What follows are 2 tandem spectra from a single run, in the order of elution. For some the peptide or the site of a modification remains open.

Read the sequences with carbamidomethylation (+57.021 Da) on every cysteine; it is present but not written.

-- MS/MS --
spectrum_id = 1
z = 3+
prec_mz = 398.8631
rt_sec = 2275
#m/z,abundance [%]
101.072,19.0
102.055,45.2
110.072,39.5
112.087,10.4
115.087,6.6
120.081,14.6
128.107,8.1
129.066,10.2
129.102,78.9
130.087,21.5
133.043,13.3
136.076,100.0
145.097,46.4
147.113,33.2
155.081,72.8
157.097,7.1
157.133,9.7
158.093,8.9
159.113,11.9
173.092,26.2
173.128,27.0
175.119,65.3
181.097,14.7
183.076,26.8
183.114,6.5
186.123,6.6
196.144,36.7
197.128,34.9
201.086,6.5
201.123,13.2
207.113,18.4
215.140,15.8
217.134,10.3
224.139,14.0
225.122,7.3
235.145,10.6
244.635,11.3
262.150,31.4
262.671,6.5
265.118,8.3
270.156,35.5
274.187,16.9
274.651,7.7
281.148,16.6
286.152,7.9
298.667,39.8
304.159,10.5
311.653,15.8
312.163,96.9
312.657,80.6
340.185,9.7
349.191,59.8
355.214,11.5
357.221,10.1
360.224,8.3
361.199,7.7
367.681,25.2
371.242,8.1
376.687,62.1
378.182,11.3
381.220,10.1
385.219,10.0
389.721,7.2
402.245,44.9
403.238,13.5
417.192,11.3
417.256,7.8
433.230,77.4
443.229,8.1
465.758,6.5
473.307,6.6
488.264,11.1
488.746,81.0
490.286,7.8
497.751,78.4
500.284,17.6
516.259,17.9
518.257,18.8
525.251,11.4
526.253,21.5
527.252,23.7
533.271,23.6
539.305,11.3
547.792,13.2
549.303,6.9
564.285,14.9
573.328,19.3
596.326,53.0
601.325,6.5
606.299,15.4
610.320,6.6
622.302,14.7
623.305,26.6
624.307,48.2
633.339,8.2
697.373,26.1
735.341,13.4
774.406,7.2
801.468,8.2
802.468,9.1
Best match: EAEIEYRER (prob. 0.98)
Modifications: none
Chemical formula: C50H79N15O19
Matched intensity: 34%
Peak labels: 102.055 [a1] | 112.087 [imm(R-NH3)] | 136.076 [imm(Y)] | 158.093 [y1-NH3] | 173.092 [a2] | 175.119 [y1] | 183.076 [b2-H2O] | 201.086 [b2] | 286.152 [y2-H2O] | 304.159 [y2] | 312.163 [y4^2+] | 367.681 [y5-H2O^2+] | 376.687 [y5^2+] | 433.230 [y6^2+] | 443.229 [y3-NH3] | 488.746 [y7-H2O^2+] | 497.751 [y7^2+] | 533.271 [y8^2+] | 606.299 [y4-NH3] | 735.341 [y5-NH3]

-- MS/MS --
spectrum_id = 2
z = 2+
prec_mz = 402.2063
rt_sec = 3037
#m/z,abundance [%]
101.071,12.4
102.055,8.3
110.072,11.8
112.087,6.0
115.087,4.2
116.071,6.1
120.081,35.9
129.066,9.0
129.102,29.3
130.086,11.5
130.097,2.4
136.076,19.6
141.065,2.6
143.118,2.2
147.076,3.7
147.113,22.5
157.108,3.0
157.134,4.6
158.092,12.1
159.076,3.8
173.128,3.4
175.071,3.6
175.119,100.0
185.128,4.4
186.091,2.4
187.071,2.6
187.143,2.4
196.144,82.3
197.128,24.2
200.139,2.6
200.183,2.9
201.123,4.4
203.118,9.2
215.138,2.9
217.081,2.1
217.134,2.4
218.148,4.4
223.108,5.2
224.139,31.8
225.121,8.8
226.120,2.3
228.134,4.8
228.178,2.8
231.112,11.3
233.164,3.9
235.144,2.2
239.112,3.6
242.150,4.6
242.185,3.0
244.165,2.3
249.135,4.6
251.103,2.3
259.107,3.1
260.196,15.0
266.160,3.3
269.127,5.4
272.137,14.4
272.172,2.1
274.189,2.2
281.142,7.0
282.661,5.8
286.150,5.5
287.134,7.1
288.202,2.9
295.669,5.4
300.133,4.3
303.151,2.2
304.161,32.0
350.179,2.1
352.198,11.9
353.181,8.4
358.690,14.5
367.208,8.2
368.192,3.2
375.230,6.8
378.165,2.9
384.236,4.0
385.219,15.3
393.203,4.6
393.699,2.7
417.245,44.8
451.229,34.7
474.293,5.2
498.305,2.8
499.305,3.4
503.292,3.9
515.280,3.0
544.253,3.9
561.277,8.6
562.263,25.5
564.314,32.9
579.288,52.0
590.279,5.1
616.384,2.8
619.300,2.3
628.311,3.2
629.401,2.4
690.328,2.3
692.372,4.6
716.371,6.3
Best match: none found

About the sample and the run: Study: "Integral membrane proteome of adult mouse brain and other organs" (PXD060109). Sample organism: Mus musculus. Recorded for this sample: genotype: wild type; material: kidney; extract: integral membrane fraction (carbonate-extracted); time: adult. Protease for the digest: trypsin.